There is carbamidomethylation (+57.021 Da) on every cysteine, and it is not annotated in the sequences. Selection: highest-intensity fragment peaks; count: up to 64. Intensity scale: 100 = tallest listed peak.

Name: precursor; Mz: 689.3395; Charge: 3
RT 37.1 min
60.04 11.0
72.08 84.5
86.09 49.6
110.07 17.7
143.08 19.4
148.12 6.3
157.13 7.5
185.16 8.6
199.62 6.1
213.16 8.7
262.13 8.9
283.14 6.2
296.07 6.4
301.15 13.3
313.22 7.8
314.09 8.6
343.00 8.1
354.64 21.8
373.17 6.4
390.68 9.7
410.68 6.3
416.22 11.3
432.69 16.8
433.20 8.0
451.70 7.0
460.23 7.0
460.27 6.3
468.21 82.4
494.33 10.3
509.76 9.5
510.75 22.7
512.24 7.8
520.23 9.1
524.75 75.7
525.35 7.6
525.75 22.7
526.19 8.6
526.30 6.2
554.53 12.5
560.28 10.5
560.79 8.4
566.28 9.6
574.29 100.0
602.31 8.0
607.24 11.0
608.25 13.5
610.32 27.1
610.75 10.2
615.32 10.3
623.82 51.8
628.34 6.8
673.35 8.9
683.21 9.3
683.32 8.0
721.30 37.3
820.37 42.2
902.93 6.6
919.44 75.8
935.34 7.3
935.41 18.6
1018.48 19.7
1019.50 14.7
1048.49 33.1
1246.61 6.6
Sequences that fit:
1. SMTHHNVGALVVVNSEEDK [90%]
PTMs: none; Theoretical neutral mass: 2064.9899 Da; Precursor mass error: +3.3 ppm; Explained intensity: 67%; Backbone bonds with an ion: 8 of 18; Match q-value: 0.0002; Protein match: CBS domain-containing protein CBSX3 (L484_022685, W9R5S5); Position in protein: 86-104; Measured neutral mass: 2064.997 Da; Order not fixed by the main ion series: S1-G8, N14-S15, D18-K19
Peak annotations:
- a1, 60.04
- Imm-V, 72.08
- Imm-L/I, 86.09
- Imm-H, 110.07
- internal LV-28, 185.16
- internal LV, 213.16
- internal VNS-18, 283.14
- internal VNS, 301.15
- y3-18, 373.17
- b8^2, 432.69
- y8^2, 460.23
- b9^2, 468.21
- y9^2, 509.76
- y4, 520.23
- b10^2, 524.75
- b11^2, 574.29
- b12-17^2, 615.32
- b12^2, 623.82
- b13^2, 673.35
- prec-18^3, 683.32
- y6, 721.30
- y7, 820.37
- b17^2, 902.93
- y8, 919.44
- b9, 935.41
- b10, 1048.49
- b12, 1246.61

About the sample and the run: The sample is from Morus alba. Sample details: material: suspension culture cells; extract: total protein, phenol extraction, tryptic digest. Digestion enzyme: trypsin. MS instrument: 6550 iFunnel Q-TOF LC/MS | fragmentation: CID.